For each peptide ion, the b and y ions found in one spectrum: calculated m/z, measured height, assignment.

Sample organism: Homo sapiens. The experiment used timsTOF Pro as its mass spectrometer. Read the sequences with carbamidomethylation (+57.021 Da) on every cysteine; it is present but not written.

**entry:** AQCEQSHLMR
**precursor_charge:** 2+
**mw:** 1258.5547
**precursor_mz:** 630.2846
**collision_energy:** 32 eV
# ProductMz	I	Ion
200.103	20	b2
306.159	22	y2
556.302	26	y4
643.334	42	y5
771.393	80	y6
900.436	22	y7
1060.466	100	y8
//

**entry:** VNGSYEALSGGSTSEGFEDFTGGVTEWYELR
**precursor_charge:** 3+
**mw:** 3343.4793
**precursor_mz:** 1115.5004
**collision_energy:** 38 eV
# ProductMz	I	Ion
288.203	28	y2
358.172	46	b4
417.246	40	y3
521.235	34	b5
576.788	96	y9++
580.309	40	y4
605.299	57	y10++
650.278	54	b6
655.822	44	y11++
721.315	51	b7
729.357	80	y12++
766.388	78	y5
786.870	44	y13++
834.399	100	b8
851.391	34	y14++
895.431	28	y6
921.431	51	b9
924.926	59	y15++
953.436	20	y16++
996.479	72	y7
1017.958	46	y17++
1035.474	12	b11
1061.474	36	y18++
1095.547	29	y8
1122.506	48	b12
1152.568	50	y9
1155.513	88	y20++
1184.024	37	y21++
1209.590	55	y10
1212.535	66	y22++
1256.051	61	y23++
1310.586	46	b14
1310.638	50	y11
1312.593	40	y24++
1348.112	66	y25++
1412.633	64	y26++
1457.706	27	y12
1494.165	48	y27++
1572.733	10	y13
1643.718	50	b17
1701.776	21	y14
//

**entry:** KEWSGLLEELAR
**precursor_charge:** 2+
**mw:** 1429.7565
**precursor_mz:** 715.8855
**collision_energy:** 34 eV
# ProductMz	I	Ion
258.145	46	b2
359.240	26	y3
444.224	24	b3
488.283	88	y4
531.256	35	b4
617.325	58	y5
701.362	56	b6
730.409	10	y6
814.446	25	b7
843.493	21	y7
900.515	47	y8
987.547	100	y9
1072.531	30	b9
1173.626	64	y10
1185.615	24	b10
1256.652	20	b11
1302.669	34	y11
//

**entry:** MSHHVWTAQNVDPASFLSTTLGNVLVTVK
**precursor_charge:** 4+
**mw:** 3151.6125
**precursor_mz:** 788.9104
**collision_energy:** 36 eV
# ProductMz	I	Ion
246.181	67	y2
347.229	49	y3
446.297	23	y4
475.719	51	b8++
493.198	25	b4
522.327	35	y10++
539.748	46	b9++
559.381	30	y5
592.266	42	b5
596.769	49	b10++
646.304	97	b11++
658.450	32	y6
703.817	43	b12++
772.493	33	y7
787.862	48	b14++
829.514	100	y8
831.378	52	b15++
942.598	23	y9
950.430	46	b8
961.454	56	b17++
1043.646	10	y10
1078.489	30	b9
1144.694	10	y11
1231.726	10	y12
//